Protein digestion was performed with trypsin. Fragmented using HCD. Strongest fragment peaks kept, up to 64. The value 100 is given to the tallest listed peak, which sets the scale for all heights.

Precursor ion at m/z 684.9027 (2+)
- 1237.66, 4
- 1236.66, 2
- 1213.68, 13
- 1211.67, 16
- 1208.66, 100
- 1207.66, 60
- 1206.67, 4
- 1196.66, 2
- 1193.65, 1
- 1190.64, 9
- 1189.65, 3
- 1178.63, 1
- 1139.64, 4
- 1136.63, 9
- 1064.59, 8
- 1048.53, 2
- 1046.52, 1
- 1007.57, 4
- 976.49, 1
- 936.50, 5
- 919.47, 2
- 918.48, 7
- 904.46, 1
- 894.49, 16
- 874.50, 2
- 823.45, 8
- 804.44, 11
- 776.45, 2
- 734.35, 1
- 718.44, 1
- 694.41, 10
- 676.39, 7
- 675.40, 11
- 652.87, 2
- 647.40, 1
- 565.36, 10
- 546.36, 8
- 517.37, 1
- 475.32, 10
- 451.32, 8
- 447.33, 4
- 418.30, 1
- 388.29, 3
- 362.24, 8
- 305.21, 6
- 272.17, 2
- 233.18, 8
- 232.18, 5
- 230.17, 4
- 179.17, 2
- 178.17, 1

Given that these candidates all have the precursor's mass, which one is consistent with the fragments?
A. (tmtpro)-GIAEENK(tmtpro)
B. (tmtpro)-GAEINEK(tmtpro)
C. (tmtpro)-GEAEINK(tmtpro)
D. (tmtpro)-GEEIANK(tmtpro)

Select A ((tmtpro)-GIAEENK(tmtpro)). Tally of matched b and y ions: 12 for A, 6 for B, 6 for C and 6 for D.

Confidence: 95%
Fragment annotation:
tag ion	305.21
b1	362.24
a2	447.33
y1	451.32
b2	475.32
b3	546.36
y2	565.36
a4	647.40
b4	675.40
precursor-NH3²⁺	676.39
y3	694.41
a5	776.45
b5	804.44
y4	823.45
y5	894.49
b6	918.48
y6	1007.57